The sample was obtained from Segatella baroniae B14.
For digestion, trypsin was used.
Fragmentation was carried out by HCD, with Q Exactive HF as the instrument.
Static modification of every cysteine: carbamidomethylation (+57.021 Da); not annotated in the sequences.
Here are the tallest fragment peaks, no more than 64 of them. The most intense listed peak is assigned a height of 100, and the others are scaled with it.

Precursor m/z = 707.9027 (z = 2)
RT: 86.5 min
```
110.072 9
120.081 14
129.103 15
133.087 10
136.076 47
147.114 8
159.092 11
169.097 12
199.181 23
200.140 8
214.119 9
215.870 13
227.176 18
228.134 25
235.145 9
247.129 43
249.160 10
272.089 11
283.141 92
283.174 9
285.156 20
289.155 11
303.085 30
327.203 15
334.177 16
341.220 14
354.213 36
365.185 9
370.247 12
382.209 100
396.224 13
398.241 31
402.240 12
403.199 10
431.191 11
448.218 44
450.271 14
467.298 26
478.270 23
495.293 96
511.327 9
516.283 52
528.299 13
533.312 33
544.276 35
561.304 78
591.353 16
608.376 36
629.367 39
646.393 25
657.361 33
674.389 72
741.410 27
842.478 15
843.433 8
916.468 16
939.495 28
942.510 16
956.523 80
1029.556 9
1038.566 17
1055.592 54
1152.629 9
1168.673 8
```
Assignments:
136.076  Y immonium
247.129  y2
283.141  PAN internal
285.156  GLN internal
327.203  NVL internal
334.177  b3
341.220  LNI internal
382.209  PANV internal
396.224  IPAN internal
398.241  GLNI internal
431.191  b4-NH3
448.218  b4
495.293  PANVL internal
533.312  a5
544.276  b5-NH3
561.304  b5
608.376  PANVLI internal
646.393  a6
657.361  b6-NH3
674.389  b6
741.410  y7
842.478  b8
939.495  b9-NH3
956.523  b9
1038.566  b10-NH3
1055.592  b10
1168.673  b11
Proposed peptides:
1) YGLNIIPANVLID, 99%
PTMs: none | Monoisotopic mass: 1413.7868 Da | Intensity explained: 65% | From protein: Thioredoxin family protein (PBR_1467, D8DTI3) | Residues: 319-331 | Organism: Segatella baroniae | Precursor neutral mass: 1413.791 Da | Residues the ladder does not order: Y1-L3, P7-A8, I12-D13